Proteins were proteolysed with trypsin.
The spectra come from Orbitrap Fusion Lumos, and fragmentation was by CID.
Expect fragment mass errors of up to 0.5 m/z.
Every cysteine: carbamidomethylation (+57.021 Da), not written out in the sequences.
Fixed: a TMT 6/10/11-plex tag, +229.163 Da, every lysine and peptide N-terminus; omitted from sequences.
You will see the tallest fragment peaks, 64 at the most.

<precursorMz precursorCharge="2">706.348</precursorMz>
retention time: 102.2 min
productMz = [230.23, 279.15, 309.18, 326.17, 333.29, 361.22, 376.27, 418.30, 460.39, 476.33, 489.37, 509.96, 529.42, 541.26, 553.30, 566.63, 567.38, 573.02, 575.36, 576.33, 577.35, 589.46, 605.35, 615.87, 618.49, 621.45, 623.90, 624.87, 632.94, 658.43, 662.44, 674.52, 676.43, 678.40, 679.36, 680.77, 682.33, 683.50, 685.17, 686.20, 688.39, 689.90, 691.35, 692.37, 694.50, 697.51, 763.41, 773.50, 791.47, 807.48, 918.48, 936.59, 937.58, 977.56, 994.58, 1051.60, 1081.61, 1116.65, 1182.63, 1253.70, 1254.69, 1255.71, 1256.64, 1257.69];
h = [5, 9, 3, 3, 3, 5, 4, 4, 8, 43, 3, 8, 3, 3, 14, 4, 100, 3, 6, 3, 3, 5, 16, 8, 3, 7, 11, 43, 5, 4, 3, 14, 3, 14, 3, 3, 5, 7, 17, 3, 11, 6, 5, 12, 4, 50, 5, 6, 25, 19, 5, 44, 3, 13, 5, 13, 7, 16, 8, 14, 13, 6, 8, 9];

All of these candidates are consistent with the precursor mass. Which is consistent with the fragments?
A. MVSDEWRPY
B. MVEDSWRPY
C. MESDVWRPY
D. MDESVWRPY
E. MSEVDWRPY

The answer is MDESVWRPY, option D. Matches (b and y ions) = 11 for A, 11 for B, 11 for C, 13 for D and 11 for E.

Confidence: confident, 99%
Peak assignments: {"279.15": "y2", "333.29": "a1", "361.22": "b1", "418.30": "y3-NH3", "476.33": "b2", "567.38": "b7++", "605.35": "b3", "615.87": "b8++", "621.45": "y4", "674.52": "b4-H2O", "692.37": "b4", "697.51": "prec-H2O++", "773.50": "b5-H2O", "791.47": "b5", "807.48": "y6", "918.48": "y7-H2O", "936.59": "y7", "937.58": "y7 iso1", "977.56": "b6", "1051.60": "y8", "1116.65": "b7-NH3"}